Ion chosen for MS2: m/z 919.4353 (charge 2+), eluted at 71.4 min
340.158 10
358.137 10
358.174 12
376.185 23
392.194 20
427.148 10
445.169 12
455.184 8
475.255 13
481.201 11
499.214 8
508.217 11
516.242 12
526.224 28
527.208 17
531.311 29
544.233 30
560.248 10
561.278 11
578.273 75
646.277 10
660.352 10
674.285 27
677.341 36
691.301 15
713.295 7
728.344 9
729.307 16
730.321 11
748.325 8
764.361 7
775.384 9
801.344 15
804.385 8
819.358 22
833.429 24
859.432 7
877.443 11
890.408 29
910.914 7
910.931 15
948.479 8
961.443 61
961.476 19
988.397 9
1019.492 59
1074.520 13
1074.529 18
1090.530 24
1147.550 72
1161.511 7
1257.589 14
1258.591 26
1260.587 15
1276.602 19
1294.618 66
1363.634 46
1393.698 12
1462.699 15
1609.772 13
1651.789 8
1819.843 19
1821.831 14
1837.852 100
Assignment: ADGNSVFGAGEGVVWMNK
Match confidence: very strong, 99%
Modifications: none
Precursor mass error: +5.2 ppm
Intensity explained: 56%
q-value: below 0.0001
Observed mass: 1836.856 Da
Residues whose order the peaks leave open: A1-D2, G3-N4, G10-E11, G12-V13, M16-K18
What each peak is: {"y3": 392.19, "y4": 578.27, "y5": 677.34, "y7": 833.43, "y9": 1019.49, "y10": 1090.53, "y11": 1147.55, "y12": 1294.62, "y13": 1393.70, "y16": 1651.79, "b4": 358.14, "b5": 445.17, "b6": 544.23, "b7": 691.30, "b8": 748.33, "b9": 819.36, "b13": 1161.51, "b14": 1260.59, "y12-H2O": 1276.60, "y14-H2O": 1462.70, "b6-H2O": 526.22, "b6-NH3": 527.21, "b9-H2O": 801.34, "b11-NH3": 988.40, "a6": 516.24, "precursor-NH3^2": 910.91, "precursor": 1837.85}

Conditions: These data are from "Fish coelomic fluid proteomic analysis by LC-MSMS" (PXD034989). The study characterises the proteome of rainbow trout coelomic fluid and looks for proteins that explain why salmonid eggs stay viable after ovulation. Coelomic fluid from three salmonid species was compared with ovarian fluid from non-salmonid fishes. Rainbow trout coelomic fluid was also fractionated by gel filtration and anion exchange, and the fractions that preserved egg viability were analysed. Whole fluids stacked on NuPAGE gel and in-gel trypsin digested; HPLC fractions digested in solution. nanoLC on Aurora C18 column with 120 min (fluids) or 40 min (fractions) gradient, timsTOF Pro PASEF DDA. Proteins were cut into peptides with trypsin. These spectra were measured on timsTOF Pro.